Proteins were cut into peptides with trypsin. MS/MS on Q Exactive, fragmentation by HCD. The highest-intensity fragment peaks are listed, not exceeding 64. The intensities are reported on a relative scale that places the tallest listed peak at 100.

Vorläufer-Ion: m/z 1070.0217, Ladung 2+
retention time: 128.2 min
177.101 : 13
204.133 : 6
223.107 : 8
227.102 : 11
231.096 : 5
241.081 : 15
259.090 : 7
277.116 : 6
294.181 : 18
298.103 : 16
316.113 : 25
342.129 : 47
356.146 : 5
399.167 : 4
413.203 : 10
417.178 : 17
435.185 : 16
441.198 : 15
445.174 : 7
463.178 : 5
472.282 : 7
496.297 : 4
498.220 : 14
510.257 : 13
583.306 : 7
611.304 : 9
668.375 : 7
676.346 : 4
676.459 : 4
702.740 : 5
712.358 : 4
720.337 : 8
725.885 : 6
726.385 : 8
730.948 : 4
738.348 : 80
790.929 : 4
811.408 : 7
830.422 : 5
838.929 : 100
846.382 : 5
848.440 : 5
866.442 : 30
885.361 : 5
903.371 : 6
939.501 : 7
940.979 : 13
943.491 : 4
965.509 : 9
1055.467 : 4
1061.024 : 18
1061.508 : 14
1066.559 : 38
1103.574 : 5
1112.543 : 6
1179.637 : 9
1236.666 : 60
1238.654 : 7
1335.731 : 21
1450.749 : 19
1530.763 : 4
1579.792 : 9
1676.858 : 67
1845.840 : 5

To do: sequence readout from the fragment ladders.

The precursor appears at m/z 1070.0217 with charge 2+; its neutral mass is 2138.029 Da.

The y ladder begins at 19.018 (water plus a proton) and is read from the C-terminus:
y2 294.181: +275.163 = maybe F + K; order not shown
y4 510.257: +216.076 = maybe D + T, or E + S; order not shown
y6 738.348: +228.091 = maybe M + P, or N + N; order not shown
y7 866.442: +128.094 = K
y8 965.509: +99.067 = V
y9 1066.559: +101.050 = T
y10 1179.637: +113.078 = L/I
y11 1236.666: +57.029 = G
y12 1335.731: +99.065 = V
y13 1450.749: +115.018 = D
y14 1579.792: +129.043 = E
y15 1676.858: +97.066 = P
Difference between MH+ and the last y ion: 462.18 = a stretch that the mass alone does not identify

The b series is read from the N-terminus and starts from a proton (1.007):
b2 259.090: +258.083 = a gap consistent with E + E
b3 316.113: +57.023 = G
b4 463.178: +147.065 = F
b ion 903.371: +440.193 = a stretch that the mass alone does not identify
b ion 1845.840: +942.469 = a stretch that the mass alone does not identify
From: last b ion; to: whole peptide (MH+ - H2O); difference: 275.19 = a stretch that the mass alone does not identify

Partial sequence: [gap 258.083]GFPEDVGLTVK[gap 228.091][gap 216.076][gap 275.163]. I and L are not distinguished.

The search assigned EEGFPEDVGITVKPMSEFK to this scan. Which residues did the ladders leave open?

258.083: EE, 258.085 by calculation
228.091: PM, 228.093 by calculation
216.076: SE, 216.075 by calculation
275.163: FK, 275.163 by calculation
The whole peptide comes to 2138.024 Da, against 2138.029 measured.

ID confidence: confident
Annotation:
294.18: y2
510.26: y4
738.35: y6
866.44: y7
965.51: y8
1066.56: y9
1179.64: y10
1236.67: y11
1335.73: y12
668.38: y12²⁺
1450.75: y13
725.89: y13²⁺
1579.79: y14
1676.86: y15
838.93: y15²⁺
940.98: y17²⁺
259.09: b2
316.11: b3
463.18: b4
903.37: b8
1845.84: b17
720.34: y6-H2O
848.44: y7-H2O
830.42: y15-NH3²⁺
241.08: b2-H2O
298.10: b3-H2O
445.17: b4-H2O
885.36: b8-H2O
1055.47: b10-H2O
231.10: a2
435.19: a4
1061.02: prec-H2O²⁺
1061.51: prec-NH3²⁺
227.10: internal PE
277.12: internal EF
342.13: internal PED
441.20: internal PEDV
498.22: internal PEDVG
611.30: internal PEDVGI
726.39: y13²⁺ iso1